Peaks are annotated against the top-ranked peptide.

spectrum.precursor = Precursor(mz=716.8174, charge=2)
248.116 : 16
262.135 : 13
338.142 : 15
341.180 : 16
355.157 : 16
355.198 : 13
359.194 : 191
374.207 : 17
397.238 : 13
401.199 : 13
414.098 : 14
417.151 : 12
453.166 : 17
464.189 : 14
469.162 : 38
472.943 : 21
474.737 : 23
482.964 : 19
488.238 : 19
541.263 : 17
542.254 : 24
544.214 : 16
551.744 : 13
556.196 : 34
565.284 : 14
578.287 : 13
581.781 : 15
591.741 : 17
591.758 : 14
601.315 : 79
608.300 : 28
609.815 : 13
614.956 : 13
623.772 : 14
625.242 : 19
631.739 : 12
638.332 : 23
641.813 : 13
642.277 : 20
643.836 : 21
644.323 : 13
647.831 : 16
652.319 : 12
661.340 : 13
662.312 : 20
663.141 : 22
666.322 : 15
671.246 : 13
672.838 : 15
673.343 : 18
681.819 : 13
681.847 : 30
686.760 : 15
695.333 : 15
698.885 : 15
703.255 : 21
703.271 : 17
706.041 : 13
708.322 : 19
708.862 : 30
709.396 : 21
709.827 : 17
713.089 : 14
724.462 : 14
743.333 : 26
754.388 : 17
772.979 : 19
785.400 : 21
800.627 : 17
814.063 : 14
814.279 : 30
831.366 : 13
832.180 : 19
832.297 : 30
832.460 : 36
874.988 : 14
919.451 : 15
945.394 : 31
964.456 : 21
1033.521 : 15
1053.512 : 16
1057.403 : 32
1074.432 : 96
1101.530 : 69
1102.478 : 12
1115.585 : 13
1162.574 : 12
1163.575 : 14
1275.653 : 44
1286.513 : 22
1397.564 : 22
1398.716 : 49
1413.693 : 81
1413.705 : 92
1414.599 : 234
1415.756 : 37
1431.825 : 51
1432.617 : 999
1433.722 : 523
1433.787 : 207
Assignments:
262.135  y2
359.194  y3
488.238  y4
601.315  y5
964.456  y8
1101.530  y9
469.162  b4
556.196  b5
703.255  b6
832.297  b7
945.394  b8
1074.432  b9
1286.513  b11
341.180  y3-H2O
542.254  y9-H2O^2+
814.279  b7-H2O
464.189  b8-H2O^2+
1057.403  b9-NH3
1432.617  parent
Candidate peptides:
- C(+57.02)GNHSFELEPDK, 99%
Molecular formula: C60H89N17O22S; Calculated mass: 1431.6089 Da; Precursor mass error: +7.9 ppm; Explained intensity: 41%; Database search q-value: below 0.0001; Residues the ladder does not order: C1-N3

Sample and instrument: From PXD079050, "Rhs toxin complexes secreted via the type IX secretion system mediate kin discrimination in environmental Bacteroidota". Sample from Chryseobacterium nematophagum. The sample: material: culture supernatant (secreted proteins); genotype: wild type; time: overnight culture; extract: TCA precipitation. The proteins had been digested by trypsin. Recorded on timsTOF HT.